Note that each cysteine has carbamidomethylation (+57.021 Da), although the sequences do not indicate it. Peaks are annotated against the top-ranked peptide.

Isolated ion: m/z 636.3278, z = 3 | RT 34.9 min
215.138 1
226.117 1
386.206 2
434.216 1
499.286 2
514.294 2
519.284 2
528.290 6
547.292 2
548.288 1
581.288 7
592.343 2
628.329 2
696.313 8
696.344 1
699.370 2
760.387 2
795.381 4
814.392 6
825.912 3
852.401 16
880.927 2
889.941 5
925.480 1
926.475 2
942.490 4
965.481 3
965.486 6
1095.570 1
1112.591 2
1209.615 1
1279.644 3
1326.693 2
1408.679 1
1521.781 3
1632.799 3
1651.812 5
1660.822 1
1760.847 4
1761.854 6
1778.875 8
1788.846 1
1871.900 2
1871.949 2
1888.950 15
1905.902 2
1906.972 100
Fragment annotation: 434.216 is y3, 581.288 is y4, 696.313 is y5, 795.381 is y6, 852.401 is y7, 965.486 is y8, 547.292 is y9++, 1279.644 is y11, 1408.679 is y12, 1521.781 is y13, 825.912 is y14++, 1778.875 is y15, 889.941 is y15++, 386.206 is b3, 499.286 is b4, 628.329 is b5, 699.370 is b6, 814.392 is b7, 942.490 is b8, 528.290 is b9++, 1112.591 is b10, 1326.693 is b12, 696.344 is y12-NH3++, 1632.799 is y14-H2O, 1760.847 is y15-H2O, 1761.854 is y15-NH3, 880.927 is y15-H2O++, 519.284 is b9-H2O++, 1095.570 is b10-NH3, 548.288 is b10-NH3++, 1906.972 is parent
Match: KQELEADKLGVDFMQR, 99%
Calculated mass: 1905.9618 Da; Intensity explained: 83%; Cleavages seen: 13 of 15; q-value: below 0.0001; From protein: Zinc metalloprotease (CCNA_00921, A0A0H3C6T5)

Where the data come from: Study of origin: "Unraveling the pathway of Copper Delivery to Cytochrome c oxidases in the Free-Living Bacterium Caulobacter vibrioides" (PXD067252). The specimen is from Caulobacter vibrioides NA1000. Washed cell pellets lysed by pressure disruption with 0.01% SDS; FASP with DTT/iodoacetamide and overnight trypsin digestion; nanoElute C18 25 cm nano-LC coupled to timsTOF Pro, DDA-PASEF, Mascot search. Conditions of this sample: strain: NA1000; material: whole cells. The digest was prepared with trypsin. These spectra were measured on timsTOF Pro.